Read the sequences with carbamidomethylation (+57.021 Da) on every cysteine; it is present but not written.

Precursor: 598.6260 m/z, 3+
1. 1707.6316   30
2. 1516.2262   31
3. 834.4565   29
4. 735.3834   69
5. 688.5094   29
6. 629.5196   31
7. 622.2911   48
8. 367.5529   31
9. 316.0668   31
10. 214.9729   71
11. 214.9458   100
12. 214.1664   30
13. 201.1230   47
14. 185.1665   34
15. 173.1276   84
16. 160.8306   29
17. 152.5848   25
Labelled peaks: {"622.29": "y5", "735.38": "y6", "834.46": "y7"}
Likeliest peptide: GGESGSPSTSLVLDQFGR
Probability correct: 60%
Lower-ranked matches: none in contention
Observed mass: 1792.856 Da

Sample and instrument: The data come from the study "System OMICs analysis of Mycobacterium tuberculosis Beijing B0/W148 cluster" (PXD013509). The sample under study is from Mycobacterium tuberculosis. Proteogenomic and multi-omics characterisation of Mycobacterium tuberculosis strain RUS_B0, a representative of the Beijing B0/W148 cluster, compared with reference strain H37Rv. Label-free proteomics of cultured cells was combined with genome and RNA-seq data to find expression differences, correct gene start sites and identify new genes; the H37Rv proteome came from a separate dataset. The sample: material: cells; medium: Middlebrook 7H9 with OADC; extract: whole-cell lysate, in-gel trypsin digest. Digestion of the proteins employed trypsin. The spectra were recorded on Q Exactive.